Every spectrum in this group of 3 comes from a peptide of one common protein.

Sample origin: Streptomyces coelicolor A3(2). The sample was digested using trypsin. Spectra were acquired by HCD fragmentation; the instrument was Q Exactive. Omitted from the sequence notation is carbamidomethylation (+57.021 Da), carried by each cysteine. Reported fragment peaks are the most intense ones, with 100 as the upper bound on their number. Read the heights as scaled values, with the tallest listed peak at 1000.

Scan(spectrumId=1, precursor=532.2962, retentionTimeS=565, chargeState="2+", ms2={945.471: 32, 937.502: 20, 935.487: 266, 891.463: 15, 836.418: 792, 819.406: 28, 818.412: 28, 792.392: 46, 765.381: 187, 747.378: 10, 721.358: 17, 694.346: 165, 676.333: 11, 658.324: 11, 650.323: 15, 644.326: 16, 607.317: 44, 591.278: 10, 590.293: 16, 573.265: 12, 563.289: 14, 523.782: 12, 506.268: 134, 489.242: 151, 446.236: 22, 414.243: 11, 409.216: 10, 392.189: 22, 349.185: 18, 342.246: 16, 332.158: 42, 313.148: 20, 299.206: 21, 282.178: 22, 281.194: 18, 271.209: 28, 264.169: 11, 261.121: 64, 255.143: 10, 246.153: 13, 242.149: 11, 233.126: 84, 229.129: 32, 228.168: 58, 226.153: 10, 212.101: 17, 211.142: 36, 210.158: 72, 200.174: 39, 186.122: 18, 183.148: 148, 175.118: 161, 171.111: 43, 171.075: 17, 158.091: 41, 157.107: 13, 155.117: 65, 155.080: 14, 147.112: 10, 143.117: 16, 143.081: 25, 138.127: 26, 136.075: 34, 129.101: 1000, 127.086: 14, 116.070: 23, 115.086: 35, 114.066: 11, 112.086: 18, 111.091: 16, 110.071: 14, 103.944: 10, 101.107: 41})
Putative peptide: KVAASTPYAR
Certainty: confident
Assigned peaks:
| m/z | ion |
|---|---|
| 101.107 | a1 |
| 112.086 | imm R-NH3 |
| 115.086 | internal AA-CO |
| 136.075 | imm Y |
| 143.081 | internal AA |
| 143.117 | internal VA-CO |
| 157.107 | y1-H2O |
| 158.091 | y1-NH3 |
| 171.111 | internal VA |
| 175.118 | y1 |
| 200.174 | a2 |
| 210.158 | b2-H2O |
| 211.142 | b2-NH3 |
| 228.168 | b2 |
| 229.129 | y2-NH3 |
| 233.126 | internal PY-CO |
| 242.149 | internal VAA |
| 246.153 | y2 |
| 261.121 | internal PY |
| 271.209 | a3 |
| 281.194 | b3-H2O |
| 282.178 | b3-NH3 |
| 299.206 | b3 |
| 332.158 | internal PYA |
| 392.189 | y3-NH3 |
| 409.216 | y3 |
| 489.242 | y4-NH3 |
| 506.268 | y4 |
| 523.782 | p-NH3++ |
| 590.293 | y5-NH3 |
| 607.317 | y5 |
| 676.333 | y6-H2O |
| 694.346 | y6 |
| 747.378 | y7-H2O |
| 765.381 | y7 |
| 818.412 | y8-H2O |
| 836.418 | y8 |
| 935.487 | y9 |

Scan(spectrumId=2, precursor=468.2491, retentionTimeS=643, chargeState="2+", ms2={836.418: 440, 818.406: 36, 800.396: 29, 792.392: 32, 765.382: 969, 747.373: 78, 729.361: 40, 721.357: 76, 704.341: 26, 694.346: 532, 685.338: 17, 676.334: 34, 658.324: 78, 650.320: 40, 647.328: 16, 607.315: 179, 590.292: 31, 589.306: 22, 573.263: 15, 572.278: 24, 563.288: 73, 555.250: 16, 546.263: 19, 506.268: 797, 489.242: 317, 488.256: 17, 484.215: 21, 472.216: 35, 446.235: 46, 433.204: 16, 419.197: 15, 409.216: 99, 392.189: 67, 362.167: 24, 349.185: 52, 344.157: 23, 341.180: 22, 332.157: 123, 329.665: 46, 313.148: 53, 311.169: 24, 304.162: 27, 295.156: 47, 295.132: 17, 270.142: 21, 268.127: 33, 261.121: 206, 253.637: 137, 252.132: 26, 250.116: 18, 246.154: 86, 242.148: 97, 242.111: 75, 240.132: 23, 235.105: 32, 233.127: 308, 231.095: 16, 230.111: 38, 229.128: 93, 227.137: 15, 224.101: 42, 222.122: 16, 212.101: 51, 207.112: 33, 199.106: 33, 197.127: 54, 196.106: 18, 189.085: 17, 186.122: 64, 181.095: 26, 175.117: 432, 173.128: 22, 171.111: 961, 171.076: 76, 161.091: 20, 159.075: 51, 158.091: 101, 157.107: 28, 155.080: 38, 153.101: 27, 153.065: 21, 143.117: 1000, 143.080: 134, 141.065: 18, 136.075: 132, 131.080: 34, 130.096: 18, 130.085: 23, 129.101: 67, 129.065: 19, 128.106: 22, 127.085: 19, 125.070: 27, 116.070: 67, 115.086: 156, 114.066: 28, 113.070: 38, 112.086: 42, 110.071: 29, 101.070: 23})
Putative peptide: VAASTPYAR
Certainty: confident
Assigned peaks:
| m/z | ion |
|---|---|
| 112.086 | imm R-NH3 |
| 115.086 | internal AA-CO |
| 131.080 | internal AS-CO |
| 136.075 | imm Y |
| 141.065 | internal AS-H2O |
| 143.080 | internal AA |
| 143.117 | a2 |
| 153.101 | b2-H2O |
| 157.107 | y1-H2O |
| 158.091 | y1-NH3 |
| 159.075 | internal AS |
| 161.091 | internal ST-CO |
| 171.076 | internal ST-H2O |
| 171.111 | b2 |
| 175.117 | y1 |
| 181.095 | internal TP-H2O |
| 189.085 | internal ST |
| 199.106 | internal TP |
| 207.112 | internal YA-CO |
| 212.101 | internal AAS-H2O |
| 229.128 | y2-NH3 |
| 230.111 | internal AAS |
| 233.127 | internal PY-CO |
| 235.105 | internal YA |
| 242.148 | b3 |
| 246.154 | y2 |
| 253.637 | y4++ |
| 261.121 | internal PY |
| 295.156 | y5-H2O++ |
| 304.162 | y5++ |
| 311.169 | b4-H2O |
| 332.157 | internal PYA |
| 344.157 | internal TPY-H2O |
| 362.167 | internal TPY |
| 392.189 | y3-NH3 |
| 409.216 | y3 |
| 433.204 | internal TPYA |
| 488.256 | y4-H2O |
| 489.242 | y4-NH3 |
| 506.268 | y4 |
| 589.306 | y5-H2O |
| 590.292 | y5-NH3 |
| 607.315 | y5 |
| 676.334 | y6-H2O |
| 694.346 | y6 |
| 747.373 | y7-H2O |
| 765.382 | y7 |
| 818.406 | y8-H2O |
| 836.418 | y8 |

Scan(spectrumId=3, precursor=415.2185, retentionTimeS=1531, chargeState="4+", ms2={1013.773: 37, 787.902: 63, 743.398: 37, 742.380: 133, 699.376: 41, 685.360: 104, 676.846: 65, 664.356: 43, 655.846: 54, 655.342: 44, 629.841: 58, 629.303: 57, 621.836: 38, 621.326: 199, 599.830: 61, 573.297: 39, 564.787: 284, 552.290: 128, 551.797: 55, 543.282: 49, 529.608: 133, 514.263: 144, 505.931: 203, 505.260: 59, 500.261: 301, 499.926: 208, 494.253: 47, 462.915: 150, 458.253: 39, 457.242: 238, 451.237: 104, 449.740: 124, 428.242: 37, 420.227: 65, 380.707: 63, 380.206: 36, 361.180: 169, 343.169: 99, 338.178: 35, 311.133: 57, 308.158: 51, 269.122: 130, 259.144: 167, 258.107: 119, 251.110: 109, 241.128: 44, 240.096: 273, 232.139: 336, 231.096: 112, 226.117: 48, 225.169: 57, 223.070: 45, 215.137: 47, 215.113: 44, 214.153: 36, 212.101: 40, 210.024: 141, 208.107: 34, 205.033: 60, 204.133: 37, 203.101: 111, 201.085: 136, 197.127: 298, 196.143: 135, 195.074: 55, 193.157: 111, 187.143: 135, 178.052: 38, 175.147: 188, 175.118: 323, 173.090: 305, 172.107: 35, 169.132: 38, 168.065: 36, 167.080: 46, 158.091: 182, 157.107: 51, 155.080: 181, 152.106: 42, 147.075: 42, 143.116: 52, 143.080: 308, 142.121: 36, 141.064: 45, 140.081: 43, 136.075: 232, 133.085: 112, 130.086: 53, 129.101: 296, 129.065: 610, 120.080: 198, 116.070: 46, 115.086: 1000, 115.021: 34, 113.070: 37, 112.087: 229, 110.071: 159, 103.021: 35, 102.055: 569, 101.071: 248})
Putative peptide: AAEQLTERLEREGR
Certainty: confident
Assigned peaks:
| m/z | ion |
|---|---|
| 101.071 | imm Q |
| 102.055 | imm E |
| 112.087 | imm R-NH3 |
| 115.086 | a2 |
| 143.080 | b2 |
| 157.107 | y1-H2O |
| 158.091 | y1-NH3 |
| 175.118 | y1 |
| 215.113 | y2-NH3 |
| 232.139 | y2 |
| 259.144 | y4++ |
| 343.169 | y3-H2O |
| 361.180 | y3 |
| 380.206 | y6++ |
| 420.227 | y10+++ |
| 449.740 | y7-NH3++ |
| 458.253 | y7++ |
| 462.915 | y11+++ |
| 505.931 | y12+++ |
| 514.263 | y8-NH3++ |
| 529.608 | y13+++ |
| 564.787 | y9-NH3++ |
| 573.297 | y9++ |
| 621.326 | y10-NH3++ |
| 629.841 | y10++ |
| 685.360 | y11-NH3++ |
| 742.380 | b13++ |

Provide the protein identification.
ATP synthase gamma chain (atpG, Q9K4D4).

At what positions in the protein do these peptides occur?
KVAASTPYAR (39-48), VAASTPYAR (40-48), AAEQLTERLEREGR (99-112).

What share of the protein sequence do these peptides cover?
They cover 8% of the protein, 24 of its 305 residues.